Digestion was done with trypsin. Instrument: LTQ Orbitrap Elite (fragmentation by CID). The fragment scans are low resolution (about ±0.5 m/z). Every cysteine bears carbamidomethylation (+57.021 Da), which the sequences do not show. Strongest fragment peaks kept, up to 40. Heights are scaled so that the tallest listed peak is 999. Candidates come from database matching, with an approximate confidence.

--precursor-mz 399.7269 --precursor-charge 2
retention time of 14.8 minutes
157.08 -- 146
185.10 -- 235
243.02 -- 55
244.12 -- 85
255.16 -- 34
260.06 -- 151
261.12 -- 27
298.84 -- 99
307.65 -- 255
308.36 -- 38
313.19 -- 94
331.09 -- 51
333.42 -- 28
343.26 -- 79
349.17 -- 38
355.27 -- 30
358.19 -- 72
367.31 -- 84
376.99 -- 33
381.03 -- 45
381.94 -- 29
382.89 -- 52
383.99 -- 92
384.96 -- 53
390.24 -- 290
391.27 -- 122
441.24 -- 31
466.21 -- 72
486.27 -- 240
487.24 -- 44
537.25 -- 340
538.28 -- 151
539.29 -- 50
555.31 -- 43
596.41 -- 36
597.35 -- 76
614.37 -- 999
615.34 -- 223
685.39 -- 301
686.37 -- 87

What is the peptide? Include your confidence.
IAQQNPK 0.99

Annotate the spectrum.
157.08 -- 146 a2
185.10 -- 235 b2
243.02 -- 55 none
244.12 -- 85 y2
255.16 -- 34 none
260.06 -- 151 none
261.12 -- 27 none
298.84 -- 99 none
307.65 -- 255 y5^2
308.36 -- 38 none
313.19 -- 94 b3
331.09 -- 51 none
333.42 -- 28 none
343.26 -- 79 y6^2
349.17 -- 38 none
355.27 -- 30 none
358.19 -- 72 y3
367.31 -- 84 none
376.99 -- 33 none
381.03 -- 45 none
381.94 -- 29 none
382.89 -- 52 none
383.99 -- 92 none
384.96 -- 53 none
390.24 -- 290 none
391.27 -- 122 none
441.24 -- 31 b4
466.21 -- 72 none
486.27 -- 240 y4
487.24 -- 44 y4 M+1
537.25 -- 340 b5-H2O
538.28 -- 151 none
539.29 -- 50 none
555.31 -- 43 b5
596.41 -- 36 none
597.35 -- 76 y5-NH3
614.37 -- 999 y5
615.34 -- 223 y5 M+1
685.39 -- 301 y6
686.37 -- 87 y6 M+1